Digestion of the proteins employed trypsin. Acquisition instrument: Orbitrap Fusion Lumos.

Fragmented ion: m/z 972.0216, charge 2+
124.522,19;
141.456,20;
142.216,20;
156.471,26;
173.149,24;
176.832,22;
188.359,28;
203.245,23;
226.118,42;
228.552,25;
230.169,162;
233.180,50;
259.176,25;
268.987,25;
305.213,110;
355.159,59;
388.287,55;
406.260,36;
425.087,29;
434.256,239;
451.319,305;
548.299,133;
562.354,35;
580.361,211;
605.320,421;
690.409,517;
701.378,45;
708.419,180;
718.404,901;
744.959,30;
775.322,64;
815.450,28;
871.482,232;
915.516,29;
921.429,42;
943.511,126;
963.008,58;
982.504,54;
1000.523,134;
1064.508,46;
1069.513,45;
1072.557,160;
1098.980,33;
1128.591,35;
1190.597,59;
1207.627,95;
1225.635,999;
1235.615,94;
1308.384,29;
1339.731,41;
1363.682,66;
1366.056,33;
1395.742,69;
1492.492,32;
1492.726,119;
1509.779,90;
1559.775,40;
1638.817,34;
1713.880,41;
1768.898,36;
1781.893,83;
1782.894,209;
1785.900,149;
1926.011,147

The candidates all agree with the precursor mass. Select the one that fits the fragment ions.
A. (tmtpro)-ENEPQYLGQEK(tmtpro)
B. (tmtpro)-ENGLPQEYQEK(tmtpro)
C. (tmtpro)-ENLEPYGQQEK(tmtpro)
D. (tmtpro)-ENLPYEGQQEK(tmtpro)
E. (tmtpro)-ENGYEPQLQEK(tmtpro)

Option: B; peptide: (tmtpro)-ENGLPQEYQEK(tmtpro).

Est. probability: 0.99
Annotation:
m/z 226.118: internal-PQ
m/z 305.213: cleaved tag
m/z 355.159: internal-PQE
m/z 406.260: a1
m/z 434.256: b1
m/z 451.319: y1
m/z 548.299: b2
m/z 562.354: y2-H2O
m/z 580.361: y2
m/z 605.320: b3
m/z 690.409: y3-H2O
m/z 701.378: b4-NH3
m/z 708.419: y3
m/z 718.404: b4
m/z 775.322: internal-PQEYQE
m/z 815.450: b5
m/z 871.482: y4
m/z 915.516: a6
m/z 943.511: b6
m/z 963.008: prec-H2O(2+)
m/z 1000.523: y5
m/z 1072.557: b7
m/z 1128.591: y6
m/z 1207.627: y7-H2O
m/z 1225.635: y7
m/z 1235.615: b8
m/z 1363.682: b9
m/z 1395.742: y9
m/z 1492.726: b10
m/z 1509.779: y10